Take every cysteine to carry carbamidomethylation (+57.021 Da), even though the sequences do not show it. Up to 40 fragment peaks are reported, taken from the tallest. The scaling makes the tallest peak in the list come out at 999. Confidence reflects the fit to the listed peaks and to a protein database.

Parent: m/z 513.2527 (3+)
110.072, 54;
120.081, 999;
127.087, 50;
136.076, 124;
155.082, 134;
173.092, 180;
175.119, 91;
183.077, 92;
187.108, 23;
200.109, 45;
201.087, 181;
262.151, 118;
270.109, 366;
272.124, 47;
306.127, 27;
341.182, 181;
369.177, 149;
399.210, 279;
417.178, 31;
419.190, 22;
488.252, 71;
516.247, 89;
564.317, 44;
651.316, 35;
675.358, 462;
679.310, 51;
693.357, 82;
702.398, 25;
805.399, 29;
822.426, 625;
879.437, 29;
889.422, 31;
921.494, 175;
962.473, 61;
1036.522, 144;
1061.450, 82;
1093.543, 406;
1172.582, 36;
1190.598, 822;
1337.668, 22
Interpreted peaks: immonium H = 110.072 | immonium F = 120.081 | int PG-CO = 127.087 | immonium Y = 136.076 | int PG = 155.082 | a2 = 173.092 | y1 = 175.119 | b2-H2O = 183.077 | y3 2+ = 200.109 | b2 = 201.087 | y2 = 262.151 | int PGD = 270.109 | int GDV = 272.124 | int PGDV = 369.177 | y3 = 399.210 | int FPGD = 417.178 | int GDVF = 419.190 | int PGDVF = 516.247 | y5 = 675.358 | int PGDVFY = 679.310 | y6-NH3 = 805.399 | y6 = 822.426 | y7 = 921.494 | y8 = 1036.522 | y9 = 1093.543 | y10-H2O = 1172.582 | y10 = 1190.598 | y11 = 1337.668
Best match: EAFPGDVFYLHSR, almost certain
Mods: none
Calculated monoisotopic mass: 1536.7361 Da
Precursor mass error: +0.1 ppm
Intensity explained: 89%
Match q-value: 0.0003
Protein: ATP synthase subunit alpha (atpA, A0A330GMN2)
Protein positions: 284-296

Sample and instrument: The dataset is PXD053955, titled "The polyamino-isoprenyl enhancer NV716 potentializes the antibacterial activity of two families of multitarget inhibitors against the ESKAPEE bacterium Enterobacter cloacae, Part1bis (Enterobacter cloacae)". The biological source of the sample is Enterobacter cloacae. Conditions of this sample: strain: ATCC 23355; material: cell lysate; extract: streptavidin enrichment of click-labelled proteins. The proteins underwent trypsin digestion. Measurements were performed with Q Exactive Plus as the instrument. Fragment peaks have been charge-reduced to 1+ wherever their charge could be determined.